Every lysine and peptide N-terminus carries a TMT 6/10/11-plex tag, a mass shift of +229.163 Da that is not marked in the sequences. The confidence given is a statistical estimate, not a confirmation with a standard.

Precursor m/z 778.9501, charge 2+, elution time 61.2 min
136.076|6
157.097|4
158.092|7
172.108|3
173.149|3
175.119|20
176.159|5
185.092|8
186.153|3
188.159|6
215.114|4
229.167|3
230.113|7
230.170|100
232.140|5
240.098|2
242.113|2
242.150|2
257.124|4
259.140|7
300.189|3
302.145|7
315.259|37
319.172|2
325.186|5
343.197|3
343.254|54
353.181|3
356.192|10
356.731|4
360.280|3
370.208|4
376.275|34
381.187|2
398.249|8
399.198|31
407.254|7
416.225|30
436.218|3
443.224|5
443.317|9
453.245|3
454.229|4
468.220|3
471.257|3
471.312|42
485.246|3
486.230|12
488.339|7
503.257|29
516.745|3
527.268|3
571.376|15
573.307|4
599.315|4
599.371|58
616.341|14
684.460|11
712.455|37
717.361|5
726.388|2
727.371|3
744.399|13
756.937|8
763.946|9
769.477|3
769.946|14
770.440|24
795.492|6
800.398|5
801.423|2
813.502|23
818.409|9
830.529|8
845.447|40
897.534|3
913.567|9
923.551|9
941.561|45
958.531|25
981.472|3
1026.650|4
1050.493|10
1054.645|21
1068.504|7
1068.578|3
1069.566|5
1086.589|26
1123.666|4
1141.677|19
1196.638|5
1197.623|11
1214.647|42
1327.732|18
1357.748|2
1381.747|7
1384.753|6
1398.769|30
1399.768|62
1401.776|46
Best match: LQQITQISPSGR
Probability correct: 99%
Formula: C64[13C]4H118N19[15N]O21; Calculated monoisotopic mass: 1555.8885 Da; Mass error: -1.8 ppm; Intensity explained: 70%; Bond coverage: 11 of 11; Protein: Alpha-tubulin N-acetyltransferase 1 (Atat, Q9VSY4); Protein's organism: Drosophila melanogaster; Measured neutral mass: 1555.886 Da
Peak annotations:
230.17 → intact tag
599.37 → b3
343.25 → b1
941.56 → b6
471.31 → b2
1214.65 → y11
845.45 → y8
712.46 → b4
315.26 → a1
399.20 → y4-NH3
416.23 → y4
503.26 → y5
1086.59 → y10
958.53 → y9
770.44 → precursor-NH3(2+)
813.50 → b5
1054.65 → b7
175.12 → y1
1141.68 → b8
571.38 → a3
616.34 → y6
769.95 → precursor-H2O(2+)
744.40 → y7
486.23 → y5-NH3
684.46 → a4
1197.62 → y11-NH3
923.55 → b6-H2O
913.57 → a6
443.32 → a2
185.09 → internal-SP
230.11 → internal-TQ
302.15 → y3-NH3
158.09 → y1-NH3
795.49 → b5-H2O
1196.64 → y11-H2O
1069.57 → y10-NH3
232.14 → y2
325.19 → internal-QIT-H2O
257.12 → internal-QQ
157.10 → internal-SP-CO
1026.65 → a7
599.32 → y6-NH3
1123.67 → b8-H2O
370.21 → internal-QQI
215.11 → y2-NH3
727.37 → y7-NH3
343.20 → internal-QIT
1068.58 → y10-H2O
471.26 → y9-NH3(2+)
485.25 → y5-H2O
242.11 → internal-PSG
319.17 → y3
242.15 → internal-QI
726.39 → y7-H2O

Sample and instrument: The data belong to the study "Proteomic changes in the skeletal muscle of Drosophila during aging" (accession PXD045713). organism=Drosophila melanogaster. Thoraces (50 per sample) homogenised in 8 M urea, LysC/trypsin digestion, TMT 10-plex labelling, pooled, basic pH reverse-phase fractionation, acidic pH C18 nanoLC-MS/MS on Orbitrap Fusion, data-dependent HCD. Cleavage enzyme: trypsin. These are HCD spectra acquired on Orbitrap Fusion.